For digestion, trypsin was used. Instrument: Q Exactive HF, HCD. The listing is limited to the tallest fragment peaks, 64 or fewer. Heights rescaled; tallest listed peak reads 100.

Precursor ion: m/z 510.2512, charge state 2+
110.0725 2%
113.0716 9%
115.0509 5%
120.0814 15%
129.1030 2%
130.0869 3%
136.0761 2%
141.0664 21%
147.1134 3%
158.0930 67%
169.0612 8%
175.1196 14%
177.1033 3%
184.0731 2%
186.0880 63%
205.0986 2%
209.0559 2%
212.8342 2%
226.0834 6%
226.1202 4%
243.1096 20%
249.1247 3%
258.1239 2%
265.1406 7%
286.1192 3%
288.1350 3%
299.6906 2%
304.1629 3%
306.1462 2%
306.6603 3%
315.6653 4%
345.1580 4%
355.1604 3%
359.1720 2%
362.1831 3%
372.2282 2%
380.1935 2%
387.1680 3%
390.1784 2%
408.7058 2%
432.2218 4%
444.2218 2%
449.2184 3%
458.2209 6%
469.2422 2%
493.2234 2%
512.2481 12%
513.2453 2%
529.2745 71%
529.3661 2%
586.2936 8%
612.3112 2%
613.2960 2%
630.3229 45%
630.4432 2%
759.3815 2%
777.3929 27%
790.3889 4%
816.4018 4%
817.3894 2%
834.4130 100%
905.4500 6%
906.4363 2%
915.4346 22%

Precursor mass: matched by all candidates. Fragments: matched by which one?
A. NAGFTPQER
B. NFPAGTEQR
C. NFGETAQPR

A, that is, NAGFTPQER. Matches among the b and y ions: 13 for A, 4 for B and 2 for C.

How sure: high
What each peak is:
* 175.1196 = y1
* 304.1629 = y2
* 432.2218 = y3
* 529.2745 = y4
* 265.1406 = y4²⁺
* 630.3229 = y5
* 315.6653 = y5²⁺
* 777.3929 = y6
* 834.4130 = y7
* 905.4500 = y8
* 186.0880 = b2
* 243.1096 = b3
* 390.1784 = b4
* 512.2481 = y4-NH3
* 612.3112 = y5-H2O
* 613.2960 = y5-NH3
* 306.6603 = y5-H2O²⁺
* 759.3815 = y6-H2O
* 380.1935 = y6-H2O²⁺
* 816.4018 = y7-H2O
* 817.3894 = y7-NH3
* 408.7058 = y7-H2O²⁺
* 444.2218 = y8-H2O²⁺
* 169.0612 = b2-NH3
* 226.0834 = b3-NH3
* 158.0930 = a2
* 362.1831 = a4
* 177.1033 = GF-CO internal
* 205.0986 = GF internal
* 226.1202 = PQ internal
* 249.1247 = FT internal
* 288.1350 = GFT-H2O internal
* 306.1462 = GFT internal
* 355.1604 = PQE internal
* 120.0814 = immonium F